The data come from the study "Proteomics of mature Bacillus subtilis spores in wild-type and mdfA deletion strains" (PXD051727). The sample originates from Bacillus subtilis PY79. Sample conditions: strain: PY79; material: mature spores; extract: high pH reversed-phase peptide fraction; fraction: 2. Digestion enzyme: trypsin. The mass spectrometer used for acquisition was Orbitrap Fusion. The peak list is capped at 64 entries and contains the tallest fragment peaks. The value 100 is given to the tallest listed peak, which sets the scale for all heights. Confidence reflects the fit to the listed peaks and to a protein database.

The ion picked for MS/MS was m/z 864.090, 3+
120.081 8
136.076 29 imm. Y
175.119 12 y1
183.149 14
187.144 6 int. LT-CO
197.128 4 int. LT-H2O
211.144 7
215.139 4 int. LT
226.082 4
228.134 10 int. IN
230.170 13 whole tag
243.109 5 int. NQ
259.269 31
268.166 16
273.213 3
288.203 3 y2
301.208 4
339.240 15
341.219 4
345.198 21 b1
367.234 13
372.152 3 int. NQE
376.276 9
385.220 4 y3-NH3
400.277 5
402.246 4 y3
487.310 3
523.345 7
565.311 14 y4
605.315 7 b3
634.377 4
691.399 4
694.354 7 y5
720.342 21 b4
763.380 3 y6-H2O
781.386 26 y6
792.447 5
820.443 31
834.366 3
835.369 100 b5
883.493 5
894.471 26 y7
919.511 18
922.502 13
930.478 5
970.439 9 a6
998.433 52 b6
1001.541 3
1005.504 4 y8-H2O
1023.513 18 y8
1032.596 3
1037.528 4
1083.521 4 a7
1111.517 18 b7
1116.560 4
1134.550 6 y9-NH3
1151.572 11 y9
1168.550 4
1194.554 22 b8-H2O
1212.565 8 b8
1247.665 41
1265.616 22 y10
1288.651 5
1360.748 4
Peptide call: [TMT6plex]-DPYDDYLTINQELSEYNLR
Probability: 0.99
Not ruled out: n/a
PTMs: a TMT 6/10/11-plex tag on the N-terminus | Theoretical neutral mass: 2589.2438 Da | Cleavages seen: 17 of 18 | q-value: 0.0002 | Species: Bacillus subtilis | Precursor neutral mass: 2589.248 Da